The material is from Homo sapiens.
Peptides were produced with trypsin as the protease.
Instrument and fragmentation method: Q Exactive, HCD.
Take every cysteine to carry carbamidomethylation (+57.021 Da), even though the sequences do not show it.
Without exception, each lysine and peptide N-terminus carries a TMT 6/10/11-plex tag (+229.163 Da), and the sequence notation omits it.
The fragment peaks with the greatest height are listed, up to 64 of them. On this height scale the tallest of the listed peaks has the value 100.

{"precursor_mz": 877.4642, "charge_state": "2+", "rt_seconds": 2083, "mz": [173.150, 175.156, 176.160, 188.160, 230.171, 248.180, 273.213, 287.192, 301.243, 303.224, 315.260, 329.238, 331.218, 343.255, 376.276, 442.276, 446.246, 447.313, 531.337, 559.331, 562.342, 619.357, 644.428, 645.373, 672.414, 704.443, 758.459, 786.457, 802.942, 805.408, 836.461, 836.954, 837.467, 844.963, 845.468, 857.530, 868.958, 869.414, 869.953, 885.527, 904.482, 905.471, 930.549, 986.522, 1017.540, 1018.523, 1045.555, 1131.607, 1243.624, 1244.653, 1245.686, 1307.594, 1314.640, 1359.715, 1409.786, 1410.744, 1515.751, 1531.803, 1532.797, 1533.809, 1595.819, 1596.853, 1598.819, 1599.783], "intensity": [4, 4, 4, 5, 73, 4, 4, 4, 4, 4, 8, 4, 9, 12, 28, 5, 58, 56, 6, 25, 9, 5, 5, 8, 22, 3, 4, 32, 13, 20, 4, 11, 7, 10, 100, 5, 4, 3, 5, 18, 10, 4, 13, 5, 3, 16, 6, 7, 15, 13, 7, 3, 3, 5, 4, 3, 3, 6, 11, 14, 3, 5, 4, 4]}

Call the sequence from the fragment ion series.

Since the precursor at m/z 877.4642 has charge 2+, its neutral mass is 1752.914 Da.

y-ion ladder, read starting at the C-terminus, from H2O plus a proton (19.018):
y1 376.276: +357.258 = K(+229.16)
y2 447.313: +71.037 = A
y3 562.342: +115.029 = D
y5 869.414: +307.072 = maybe C(+57.02) + M(+15.99); order not shown
MH+ - last y ion: 884.51 = an unassigned stretch

b ladder from the N-terminus, baseline proton = 1.007:
b1 331.218: +330.211 = T with the terminal +229.16
b2 446.246: +115.028 = D
b3 559.331: +113.085 = L/I
b4 672.414: +113.083 = L/I
b5 786.457: +114.043 = N
b6 885.527: +99.070 = V
b7 1045.555: +160.028 = C(+57.02)

Joining the ladders at b 1045.555 and y 562.342: 147.03 = M(+15.99)

Calculated mass 1752.916 Da; matched peptide TDLLNVCM(+15.99)DAK. Note that the steps do not separate L from I.

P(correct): 99%
Peak identities: 376.28 y1 +K; 447.31 y2 +A; 562.34 y3 +D; 869.41 y5 +CM(+15.99); 331.22 b1 +T; 446.25 b2 +D; 559.33 b3 +L; 672.41 b4 +L; 786.46 b5 +N; 885.53 b6 +V; 1045.56 b7 +C; 805.41 y5-CH4SO; 904.48 y6-CH4SO; 1018.52 y7-CH4SO; 1131.61 y8-CH4SO; 1359.72 y10-CH4SO; 1243.62 b9-CH4SO; 303.22 a1; 531.34 a3; 758.46 a5; 857.53 a6; 845.47 p-CH4SO++; 868.96 p-NH3++; 230.17 intact tag